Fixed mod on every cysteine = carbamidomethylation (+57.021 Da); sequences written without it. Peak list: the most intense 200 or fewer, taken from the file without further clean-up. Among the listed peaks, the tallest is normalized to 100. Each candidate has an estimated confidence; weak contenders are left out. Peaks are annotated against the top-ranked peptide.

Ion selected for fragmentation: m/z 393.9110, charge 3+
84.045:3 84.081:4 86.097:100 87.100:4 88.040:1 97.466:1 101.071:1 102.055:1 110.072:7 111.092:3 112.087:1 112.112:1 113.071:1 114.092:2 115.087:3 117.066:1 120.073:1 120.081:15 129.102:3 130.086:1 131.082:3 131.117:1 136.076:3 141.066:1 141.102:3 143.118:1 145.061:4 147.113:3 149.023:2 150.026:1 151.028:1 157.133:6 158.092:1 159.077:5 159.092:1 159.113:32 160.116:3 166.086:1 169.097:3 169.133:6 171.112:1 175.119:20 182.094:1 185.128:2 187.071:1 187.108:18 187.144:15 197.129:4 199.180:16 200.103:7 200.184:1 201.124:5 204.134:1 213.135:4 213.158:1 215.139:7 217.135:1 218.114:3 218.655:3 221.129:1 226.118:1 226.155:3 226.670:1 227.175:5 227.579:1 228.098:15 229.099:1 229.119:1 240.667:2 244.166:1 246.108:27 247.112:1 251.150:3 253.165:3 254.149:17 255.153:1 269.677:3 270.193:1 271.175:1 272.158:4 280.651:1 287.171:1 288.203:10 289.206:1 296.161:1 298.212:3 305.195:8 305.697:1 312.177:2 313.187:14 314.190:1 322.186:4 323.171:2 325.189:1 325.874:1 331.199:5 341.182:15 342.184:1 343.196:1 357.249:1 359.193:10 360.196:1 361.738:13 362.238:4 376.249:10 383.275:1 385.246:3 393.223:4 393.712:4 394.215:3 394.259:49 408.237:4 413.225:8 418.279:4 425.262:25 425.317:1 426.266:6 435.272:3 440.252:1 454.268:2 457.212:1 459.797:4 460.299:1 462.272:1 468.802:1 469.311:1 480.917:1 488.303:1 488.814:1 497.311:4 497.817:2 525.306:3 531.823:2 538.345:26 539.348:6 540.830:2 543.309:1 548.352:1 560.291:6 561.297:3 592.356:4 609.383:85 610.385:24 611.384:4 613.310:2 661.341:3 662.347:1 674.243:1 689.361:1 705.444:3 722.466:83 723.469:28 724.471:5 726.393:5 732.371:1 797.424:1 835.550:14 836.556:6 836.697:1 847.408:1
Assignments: 175.119 = y1 | 288.203 = y2 | 425.262 = y3 | 213.135 = y3(2+) | 538.345 = y4 | 269.677 = y4(2+) | 609.383 = y5 | 305.195 = y5(2+) | 722.466 = y6 | 361.738 = y6(2+) | 835.550 = y7 | 418.279 = y7(2+) | 468.802 = y8(2+) | 497.311 = y9(2+) | 540.830 = y10(2+) | 187.108 = b2 | 158.092 = y1-NH3 | 270.193 = y2-H2O | 271.175 = y2-NH3 | 408.237 = y3-NH3 | 592.356 = y5-NH3 | 705.444 = y6-NH3 | 459.797 = y8-H2O(2+) | 531.823 = y10-H2O(2+) | 169.097 = b2-H2O | 226.118 = b3-H2O | 440.252 = b5-H2O | 159.113 = a2 | 117.066 = internal SG-CO | 131.082 = internal GT-CO | 141.066 = internal GT-H2O | 145.061 = internal SG | 157.133 = internal IA-CO | 159.077 = internal GT | 185.128 = internal IA | 187.144 = internal TI-CO | 197.129 = internal TI-H2O | 199.180 = internal II-CO | 215.139 = internal TI | 227.175 = internal II | 228.098 = internal SGT-H2O | 246.108 = internal SGT | 251.150 = internal IH | 298.212 = internal IIA | 322.186 = internal AIH | 359.193 = internal SGTI | 385.246 = internal GTII | 435.272 = internal IAIH | 86.097 = immonium L/I | 110.072 = immonium H | 112.087 = immonium R-NH3 | 87.100 = immonium L/I+i | 160.116 = a2+i | 200.184 = internal II-CO+i | 229.099 = internal SGT-H2O+i | 247.112 = internal SGT+i | 289.206 = y2+i | 305.697 = y5(2+)+i | 360.196 = internal SGTI+i | 362.238 = y6(2+)+i | 426.266 = y3+i | 460.299 = y8-H2O(2+)+i | 497.817 = y9(2+)+i | 539.348 = y4+i | 610.385 = y5+i | 611.384 = y5+2i | 723.469 = y6+i | 724.471 = y6+2i | 836.556 = y7+i
Best hit: VSGTIIAIHIR (99%)
Mods: none | Theoretical neutral mass: 1178.7135 Da | Share of listed intensity explained: 71% | From protein: DUF2945 domain-containing protein (EHO51_19960, A0A3G8MEB0) | Protein positions: 20-30

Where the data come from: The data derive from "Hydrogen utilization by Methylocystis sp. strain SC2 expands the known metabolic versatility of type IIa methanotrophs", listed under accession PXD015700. This one is from Methylocystis hydrogenophila. Conditions of this sample: strain: SC2; material: cells. Proteins were subjected to digestion with trypsin. Instrument of acquisition: Q Exactive.